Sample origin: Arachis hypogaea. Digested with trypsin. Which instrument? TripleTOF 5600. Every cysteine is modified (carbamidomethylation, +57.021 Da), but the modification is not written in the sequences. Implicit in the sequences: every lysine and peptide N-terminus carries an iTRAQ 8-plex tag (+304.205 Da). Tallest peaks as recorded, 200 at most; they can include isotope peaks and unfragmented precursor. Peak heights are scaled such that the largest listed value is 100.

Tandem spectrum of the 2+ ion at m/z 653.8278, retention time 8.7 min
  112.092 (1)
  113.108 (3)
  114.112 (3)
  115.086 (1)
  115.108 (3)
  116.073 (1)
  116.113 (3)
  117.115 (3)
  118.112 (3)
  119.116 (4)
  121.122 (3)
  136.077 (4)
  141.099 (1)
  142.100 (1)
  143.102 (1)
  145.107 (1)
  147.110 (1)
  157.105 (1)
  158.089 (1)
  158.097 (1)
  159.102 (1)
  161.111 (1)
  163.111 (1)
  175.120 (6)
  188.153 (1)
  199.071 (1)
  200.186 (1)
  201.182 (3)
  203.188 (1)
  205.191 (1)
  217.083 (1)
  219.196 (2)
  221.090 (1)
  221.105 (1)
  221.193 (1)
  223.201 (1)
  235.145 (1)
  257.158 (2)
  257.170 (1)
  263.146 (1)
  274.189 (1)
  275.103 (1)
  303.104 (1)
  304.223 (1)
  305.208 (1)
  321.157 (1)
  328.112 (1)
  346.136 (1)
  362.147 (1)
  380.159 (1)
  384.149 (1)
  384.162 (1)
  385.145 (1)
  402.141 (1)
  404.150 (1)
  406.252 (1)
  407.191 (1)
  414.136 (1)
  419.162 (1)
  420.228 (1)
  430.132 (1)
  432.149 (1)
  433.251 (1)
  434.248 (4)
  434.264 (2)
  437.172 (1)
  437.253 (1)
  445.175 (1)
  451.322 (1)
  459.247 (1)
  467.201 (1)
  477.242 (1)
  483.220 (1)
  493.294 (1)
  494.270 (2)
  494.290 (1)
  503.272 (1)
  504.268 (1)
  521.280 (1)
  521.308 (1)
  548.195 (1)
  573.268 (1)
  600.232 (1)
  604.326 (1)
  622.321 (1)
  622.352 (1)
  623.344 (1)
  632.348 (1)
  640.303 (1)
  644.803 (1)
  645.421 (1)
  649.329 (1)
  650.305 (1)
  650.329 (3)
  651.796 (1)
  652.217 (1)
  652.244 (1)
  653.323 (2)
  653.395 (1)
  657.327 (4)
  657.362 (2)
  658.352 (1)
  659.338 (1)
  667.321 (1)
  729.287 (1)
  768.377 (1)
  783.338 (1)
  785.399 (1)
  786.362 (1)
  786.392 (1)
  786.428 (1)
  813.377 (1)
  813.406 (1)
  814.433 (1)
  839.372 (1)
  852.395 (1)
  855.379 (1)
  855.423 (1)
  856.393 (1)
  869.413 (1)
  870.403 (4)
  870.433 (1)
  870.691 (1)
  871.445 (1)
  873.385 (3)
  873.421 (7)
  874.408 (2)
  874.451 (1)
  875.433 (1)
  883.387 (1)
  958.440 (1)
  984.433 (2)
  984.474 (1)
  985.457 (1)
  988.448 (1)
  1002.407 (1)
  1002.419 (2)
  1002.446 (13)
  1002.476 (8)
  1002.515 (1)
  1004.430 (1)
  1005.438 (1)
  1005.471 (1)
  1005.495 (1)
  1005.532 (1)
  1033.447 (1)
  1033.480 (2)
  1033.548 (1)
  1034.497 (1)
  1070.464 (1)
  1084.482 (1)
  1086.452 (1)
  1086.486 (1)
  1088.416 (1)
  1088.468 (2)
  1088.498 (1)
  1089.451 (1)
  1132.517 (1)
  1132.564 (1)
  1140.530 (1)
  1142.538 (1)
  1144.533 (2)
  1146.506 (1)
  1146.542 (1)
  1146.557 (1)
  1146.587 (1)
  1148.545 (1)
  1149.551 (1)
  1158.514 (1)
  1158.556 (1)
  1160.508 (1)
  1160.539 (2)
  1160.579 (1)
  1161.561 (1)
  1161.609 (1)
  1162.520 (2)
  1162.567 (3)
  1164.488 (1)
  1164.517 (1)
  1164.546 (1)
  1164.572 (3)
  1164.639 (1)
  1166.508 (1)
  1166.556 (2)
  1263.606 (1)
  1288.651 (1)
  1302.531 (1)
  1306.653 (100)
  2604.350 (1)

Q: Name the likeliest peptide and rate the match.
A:
  ESEYGYVR | high, 99%

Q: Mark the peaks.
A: 175.120 = y1; 274.189 = y2; 437.253 = y3; 494.270 = y4; 657.327 = y5; 786.392 = y6; 873.421 = y7; 434.248 = b1; 521.280 = b2; 650.329 = b3; 813.406 = b4; 870.403 = b5; 1033.480 = b6; 1132.564 = b7; 158.089 = y1-NH3; 257.158 = y2-NH3; 420.228 = y3-NH3; 477.242 = y4-NH3; 640.303 = y5-NH3; 768.377 = y6-H2O; 856.393 = y7-NH3; 503.272 = b2-H2O; 852.395 = b5-H2O; 493.294 = a2; 785.399 = a4; 1306.653 = p; 136.077 = imm Y; 113.108 = tag reporter; 114.112 = tag reporter; 115.108 = tag reporter; 116.113 = tag reporter; 117.115 = tag reporter; 118.112 = tag reporter; 119.116 = tag reporter; 121.122 = tag reporter

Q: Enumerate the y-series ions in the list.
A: y1, y2, y3, y4, y5, y6 and y7.

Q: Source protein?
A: V-type proton ATPase catalytic subunit A (Ahy_A04g021649, A0A445DLJ6), residues 102 to 109.

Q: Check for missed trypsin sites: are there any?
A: Missed sites: 0.

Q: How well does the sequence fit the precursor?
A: The computed m/z is 653.8327; the error is therefore -7.4 ppm.